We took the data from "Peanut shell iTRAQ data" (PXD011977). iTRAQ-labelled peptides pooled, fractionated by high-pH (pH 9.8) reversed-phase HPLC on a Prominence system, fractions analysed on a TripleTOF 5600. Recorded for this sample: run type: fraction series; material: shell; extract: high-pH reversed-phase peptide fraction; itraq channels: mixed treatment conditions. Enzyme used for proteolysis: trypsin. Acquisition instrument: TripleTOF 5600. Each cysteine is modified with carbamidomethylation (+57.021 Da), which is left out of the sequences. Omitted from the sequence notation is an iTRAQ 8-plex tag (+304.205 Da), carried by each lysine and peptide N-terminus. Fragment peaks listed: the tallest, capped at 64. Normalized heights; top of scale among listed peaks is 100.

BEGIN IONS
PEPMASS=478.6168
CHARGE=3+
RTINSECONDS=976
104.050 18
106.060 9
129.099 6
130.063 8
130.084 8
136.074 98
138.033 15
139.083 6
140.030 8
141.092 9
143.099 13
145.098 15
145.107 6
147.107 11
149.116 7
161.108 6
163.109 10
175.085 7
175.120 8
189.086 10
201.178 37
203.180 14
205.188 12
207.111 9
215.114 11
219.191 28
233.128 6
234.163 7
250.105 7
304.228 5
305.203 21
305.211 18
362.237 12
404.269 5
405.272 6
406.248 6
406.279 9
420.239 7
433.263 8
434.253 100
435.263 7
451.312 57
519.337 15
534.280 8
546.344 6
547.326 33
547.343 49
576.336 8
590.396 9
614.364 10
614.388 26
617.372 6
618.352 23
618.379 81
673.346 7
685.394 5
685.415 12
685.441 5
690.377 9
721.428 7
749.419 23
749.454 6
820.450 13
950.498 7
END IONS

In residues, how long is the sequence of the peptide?
7 residues.

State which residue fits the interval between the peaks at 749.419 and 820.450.
The gap equals 71.031 and corresponds to alanine (A), which has a residue mass of 71.037.

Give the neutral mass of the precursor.
1432.829 Da, where the mass equals 3 times (m/z − 1.00728).

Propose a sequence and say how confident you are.
1) ELAMAYK - 99%

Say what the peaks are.
451.31 is y1, 614.39 is y2, 685.42 is y3, 434.25 is b1, 547.34 is b2, 618.38 is b3, 749.42 is b4, 820.45 is b5, 519.34 is a2, 104.05 is imm(M), 136.07 is imm(Y), 305.21 is intact tag

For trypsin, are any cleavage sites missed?
No site was missed.

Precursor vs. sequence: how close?
Using the theoretical m/z of 478.6143, one obtains an error of +5.3 ppm.